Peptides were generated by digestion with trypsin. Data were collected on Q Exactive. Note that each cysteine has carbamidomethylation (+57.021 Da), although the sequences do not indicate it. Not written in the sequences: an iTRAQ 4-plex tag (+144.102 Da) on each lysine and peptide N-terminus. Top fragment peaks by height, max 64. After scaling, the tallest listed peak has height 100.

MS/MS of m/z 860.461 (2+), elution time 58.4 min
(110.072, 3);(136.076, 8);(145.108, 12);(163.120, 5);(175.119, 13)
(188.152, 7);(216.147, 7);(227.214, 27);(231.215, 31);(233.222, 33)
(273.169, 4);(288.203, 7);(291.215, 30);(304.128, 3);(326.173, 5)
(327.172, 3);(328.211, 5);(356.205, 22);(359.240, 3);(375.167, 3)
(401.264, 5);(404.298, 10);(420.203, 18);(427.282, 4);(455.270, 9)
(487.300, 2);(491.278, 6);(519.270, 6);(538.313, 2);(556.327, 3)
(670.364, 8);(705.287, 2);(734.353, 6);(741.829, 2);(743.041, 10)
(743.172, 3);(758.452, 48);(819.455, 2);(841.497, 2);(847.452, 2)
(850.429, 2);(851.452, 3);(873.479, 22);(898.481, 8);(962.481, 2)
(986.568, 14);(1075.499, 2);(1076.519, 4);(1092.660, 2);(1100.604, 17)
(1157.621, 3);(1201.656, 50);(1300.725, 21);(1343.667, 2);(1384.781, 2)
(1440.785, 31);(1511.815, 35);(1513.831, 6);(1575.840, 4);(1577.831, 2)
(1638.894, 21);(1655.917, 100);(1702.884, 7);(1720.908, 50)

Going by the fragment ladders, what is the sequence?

Precursor at m/z 860.461 and 2+, hence neutral mass 1718.907 Da.

Reading from the C-terminal end, the y series starts at water plus a proton (19.018):
y1 175.119: +156.101 = R
y2 288.203: +113.084 = L/I
y3 359.240: +71.037 = A
y4 487.300: +128.060 = Q
y? 758.452: +271.152 = an unresolved gap
y? 873.479: +115.027 = D
y? 986.568: +113.089 = L/I
y? 1100.604: +114.036 = N
y? 1201.656: +101.052 = T
y? 1300.725: +99.069 = V
Intact peptide (MH+) less the final y ion: 419.19 = a gap (could be M(+15.99) + Q, after taking off the terminal +144.10, in either order)

Start at 1.007 (a proton) and follow the b series from the N-terminus:
b1 216.147: +215.140 = A with the terminal +144.10
b2 273.169: +57.022 = G
b3 420.203: +147.034 = M(+15.99)
b4 519.270: +99.067 = V
b? 847.452: +328.182 = an unresolved gap
b? 962.481: +115.029 = D

Result: AGM(ox)VTNLD[271.152]QALR, incomplete where a mass is shown. Leu and Ile weigh the same, so both are written L.

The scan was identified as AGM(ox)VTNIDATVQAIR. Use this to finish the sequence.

Gap 271.152 -> ATV (271.153)
Peptide mass: 1718.911 Da (calculated).

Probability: 0.99
Peak assignments: y11 = 1201.656; y7 = 758.452; y14-CH4SO = 1440.785; b3-CH4SO = 356.205; y8 = 873.479; y12 = 1300.725; b3 = 420.203; y10 = 1100.604; y9 = 986.568; y1 = 175.119; tag ion = 145.108; b4-CH4SO = 455.270; b8-CH4SO = 898.481; b6-CH4SO = 670.364; a1 = 188.152; b1 = 216.147; y2 = 288.203; b4 = 519.270; a4 = 491.278; b2 = 273.169; precursor-H2O^2+ = 851.452; y3 = 359.240; b8 = 962.481; a7 = 819.455; b7 = 847.452; y4 = 487.300; b12-H2O = 1343.667